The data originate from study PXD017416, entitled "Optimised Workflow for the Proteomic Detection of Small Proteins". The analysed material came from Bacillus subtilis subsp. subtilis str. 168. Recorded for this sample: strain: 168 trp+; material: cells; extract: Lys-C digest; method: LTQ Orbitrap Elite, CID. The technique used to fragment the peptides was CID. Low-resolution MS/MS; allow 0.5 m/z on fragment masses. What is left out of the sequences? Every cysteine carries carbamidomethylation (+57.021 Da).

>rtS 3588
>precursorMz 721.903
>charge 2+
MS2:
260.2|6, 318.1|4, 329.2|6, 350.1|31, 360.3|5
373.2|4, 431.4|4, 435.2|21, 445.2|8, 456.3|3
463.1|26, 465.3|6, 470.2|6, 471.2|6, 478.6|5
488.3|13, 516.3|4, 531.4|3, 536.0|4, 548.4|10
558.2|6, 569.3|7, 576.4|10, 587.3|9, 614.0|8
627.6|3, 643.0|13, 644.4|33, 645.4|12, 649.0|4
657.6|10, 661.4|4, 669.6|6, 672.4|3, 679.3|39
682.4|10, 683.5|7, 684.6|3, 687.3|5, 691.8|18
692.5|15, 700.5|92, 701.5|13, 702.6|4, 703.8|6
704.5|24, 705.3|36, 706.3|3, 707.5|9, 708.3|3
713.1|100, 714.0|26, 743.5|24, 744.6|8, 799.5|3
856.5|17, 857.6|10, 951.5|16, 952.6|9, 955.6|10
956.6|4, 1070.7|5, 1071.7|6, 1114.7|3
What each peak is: b4 (373.2), b5-H2O (470.2), y4 or b5 (488.3), y10++ (536.0), y11-H2O++ (576.4), b6 or y5 (587.3), y12++ (614.0), y6 (644.4), y6 13C (645.4), y13++ (657.6), a7 (672.4), b7-H2O (682.4), b7 (700.5), b7 13C (701.5), parent-H2O++ (713.1), y7 (743.5), y7 13C (744.6), b8 (799.5), y8 (856.5), y8 13C (857.6), b10 or y9 (955.6), y10 (1070.7)
Proposed sequence: ESGVDVIVGVRQGK
Conf.: very strong
PTMs: none
Source protein: Ketol-acid reductoisomerase (NADP(+)) (ilvC, P37253)
Protein positions: 38-51
Neutral mass: 1441.791 Da
Order not fixed by the main ion series: G3-V4, D5-V6, G9-K14